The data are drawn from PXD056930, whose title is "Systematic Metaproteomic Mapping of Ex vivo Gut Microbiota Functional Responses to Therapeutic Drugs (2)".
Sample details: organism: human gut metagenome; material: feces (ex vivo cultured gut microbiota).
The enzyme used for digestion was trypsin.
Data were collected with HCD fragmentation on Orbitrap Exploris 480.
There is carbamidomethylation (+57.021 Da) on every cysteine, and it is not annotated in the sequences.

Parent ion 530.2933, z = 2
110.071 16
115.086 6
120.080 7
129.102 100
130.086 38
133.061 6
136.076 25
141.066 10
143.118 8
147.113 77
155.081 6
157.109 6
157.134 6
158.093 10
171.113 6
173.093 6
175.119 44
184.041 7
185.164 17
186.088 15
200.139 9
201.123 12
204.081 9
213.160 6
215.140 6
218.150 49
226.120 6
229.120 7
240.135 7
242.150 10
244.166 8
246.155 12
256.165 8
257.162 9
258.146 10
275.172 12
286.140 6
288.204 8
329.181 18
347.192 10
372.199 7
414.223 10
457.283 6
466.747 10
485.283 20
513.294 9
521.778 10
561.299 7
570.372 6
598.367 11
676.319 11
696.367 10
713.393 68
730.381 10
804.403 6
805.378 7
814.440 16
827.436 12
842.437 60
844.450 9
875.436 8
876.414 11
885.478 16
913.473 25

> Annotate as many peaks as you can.
129.102 [y1-H2O] | 130.086 [y1-NH3] | 147.113 [y1] | 200.139 [y2-H2O] | 201.123 [y2-NH3] | 218.150 [y2] | 229.120 [LD internal] | 242.150 [QI internal] | 329.181 [y3-H2O] | 347.192 [y3] | 372.199 [b3] | 485.283 [b4] | 521.778 [parent-NH3^2] | 570.372 [a5] | 598.367 [b5] | 696.367 [b6-NH3] | 713.393 [b6] | 814.440 [a7] | 842.437 [b7] | 885.478 [a8] | 913.473 [b8]

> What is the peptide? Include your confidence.
RSQILDEAK, 0.99

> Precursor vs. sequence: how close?
theoretical_mz=530.2933; error=0.0 ppm.

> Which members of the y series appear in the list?
y1, y2 and y3.

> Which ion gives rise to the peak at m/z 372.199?
m/z 372.199 is b3: the first 3 residues (RSQ), charge 1+.